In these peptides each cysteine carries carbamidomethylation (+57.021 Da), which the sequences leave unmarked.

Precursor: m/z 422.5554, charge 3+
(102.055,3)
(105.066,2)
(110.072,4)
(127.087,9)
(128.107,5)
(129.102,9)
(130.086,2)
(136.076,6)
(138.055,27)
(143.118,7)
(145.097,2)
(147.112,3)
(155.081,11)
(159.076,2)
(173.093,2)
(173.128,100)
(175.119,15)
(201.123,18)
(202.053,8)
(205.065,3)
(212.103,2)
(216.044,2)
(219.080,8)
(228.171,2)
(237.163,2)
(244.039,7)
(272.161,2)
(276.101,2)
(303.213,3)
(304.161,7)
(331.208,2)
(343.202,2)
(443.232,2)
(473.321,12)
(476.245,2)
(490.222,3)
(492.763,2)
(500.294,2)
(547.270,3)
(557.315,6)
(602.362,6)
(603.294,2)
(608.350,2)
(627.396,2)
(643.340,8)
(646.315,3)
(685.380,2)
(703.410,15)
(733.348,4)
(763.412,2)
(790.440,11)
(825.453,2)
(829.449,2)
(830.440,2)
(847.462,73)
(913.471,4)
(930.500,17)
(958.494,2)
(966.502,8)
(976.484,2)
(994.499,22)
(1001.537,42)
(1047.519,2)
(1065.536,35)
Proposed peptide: SIAM[+15.9949]GSTEGLKR - 99%
Chemical formula: C51H92N16O19S
Error: -0.1 ppm
Share of listed intensity explained: 69%
Observed mass: 1264.644 Da
Order taken from the database: S1-I2, G9-L10
Annotated peaks:
(102.055,3) imm. E
(105.066,2) ?
(110.072,4) ?
(127.087,9) ?
(128.107,5) ?
(129.102,9) ?
(130.086,2) ?
(136.076,6) ?
(138.055,27) ?
(143.118,7) ?
(145.097,2) ?
(147.112,3) ?
(155.081,11) ?
(159.076,2) ?
(173.093,2) ?
(173.128,100) a2
(175.119,15) y1
(201.123,18) b2
(202.053,8) ?
(205.065,3) M[+15.9949]G internal
(212.103,2) ?
(216.044,2) ?
(219.080,8) AM[+15.9949] internal
(228.171,2) ?
(237.163,2) y4++
(244.039,7) ?
(272.161,2) b3
(276.101,2) AM[+15.9949]G internal
(303.213,3) y2
(304.161,7) ?
(331.208,2) ?
(343.202,2) y6-H2O++
(443.232,2) ?
(473.321,12) y4
(476.245,2) ?
(490.222,3) ?
(492.763,2) ?
(500.294,2) ?
(547.270,3) ?
(557.315,6) ?
(602.362,6) y5
(603.294,2) ?
(608.350,2) ?
(627.396,2) ?
(643.340,8) ?
(646.315,3) ?
(685.380,2) ?
(703.410,15) y6
(733.348,4) ?
(763.412,2) ?
(790.440,11) y7
(825.453,2) ?
(829.449,2) y8-H2O
(830.440,2) y8-NH3
(847.462,73) y8
(913.471,4) ?
(930.500,17) y9-CH4SO
(958.494,2) ?
(966.502,8) ?
(976.484,2) y9-H2O
(994.499,22) y9
(1001.537,42) y10-CH4SO
(1047.519,2) y10-H2O
(1065.536,35) y10

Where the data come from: The origin of the sample is Pseudomonas aeruginosa BWHPSA046. Recorded for this sample: strain: PAO1; material: total cell lysate; extract: streptavidin enrichment of desthiobiotin-clicked proteins. Protease for the digest: trypsin. The experiment used Q Exactive Plus as its mass spectrometer. Multiply charged fragments may be listed at their singly charged m/z, since the data were charge-deconvoluted.